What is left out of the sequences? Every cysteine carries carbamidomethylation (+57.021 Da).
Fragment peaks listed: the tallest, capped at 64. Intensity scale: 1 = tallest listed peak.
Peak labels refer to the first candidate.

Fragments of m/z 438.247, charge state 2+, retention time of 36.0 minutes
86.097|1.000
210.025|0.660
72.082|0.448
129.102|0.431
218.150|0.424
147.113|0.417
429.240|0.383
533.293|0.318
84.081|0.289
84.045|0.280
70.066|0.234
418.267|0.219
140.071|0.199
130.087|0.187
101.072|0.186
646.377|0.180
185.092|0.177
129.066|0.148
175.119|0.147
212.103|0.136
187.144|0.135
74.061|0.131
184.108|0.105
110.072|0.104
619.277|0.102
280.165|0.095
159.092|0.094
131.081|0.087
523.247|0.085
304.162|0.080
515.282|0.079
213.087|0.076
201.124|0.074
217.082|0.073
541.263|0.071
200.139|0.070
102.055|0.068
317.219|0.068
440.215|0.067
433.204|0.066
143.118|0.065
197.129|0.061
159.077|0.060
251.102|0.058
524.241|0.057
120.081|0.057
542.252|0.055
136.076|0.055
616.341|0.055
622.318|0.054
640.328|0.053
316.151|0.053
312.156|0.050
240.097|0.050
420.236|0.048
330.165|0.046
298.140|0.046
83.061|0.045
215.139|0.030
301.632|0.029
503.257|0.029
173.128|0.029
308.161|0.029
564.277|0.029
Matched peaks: 86.097 is immonium L/I, 72.082 is immonium V, 129.102 is y1-18, 218.150 is y2, 147.113 is y1, 429.240 is parent-18^2, 533.293 is y5, 84.081 is immonium K-17, 84.045 is immonium Q-17, 418.267 is y4, 130.087 is y1-17, 101.072 is a1, 646.377 is y6, 212.103 is b2-18, 187.144 is int TL-28, 74.061 is immonium T, 515.282 is y5-18, 213.087 is b2-17, 201.124 is y2-17, 217.082 is int DT, 541.263 is b5-18, 200.139 is y2-18, 317.219 is y3, 440.215 is b4-18, 197.129 is int TL-18, 640.328 is b6-18, 316.151 is int DTV, 312.156 is int TLD-18, 330.165 is int TLD, 298.140 is int DTV-18, 215.139 is int TL
Peptide: QTLDTVAK
Probability: 99%
PTMs: none
Chemical formula: C37H66N10O14
Calculated mass: 874.4760 Da
Share of listed intensity explained: 65%
Bond coverage: 6 of 7
Protein match: Proliferation marker protein Ki-67 (Mki67, E9PVX6)
Observed mass: 874.479 Da

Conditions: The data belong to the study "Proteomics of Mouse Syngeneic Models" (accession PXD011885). Species of origin: Mus musculus. The sample: strain: LLCsr; tumor type: lung cancer; extract: membrane-enriched fraction. The enzyme used for digestion was trypsin. Instrument: Q Exactive; fragmentation: HCD.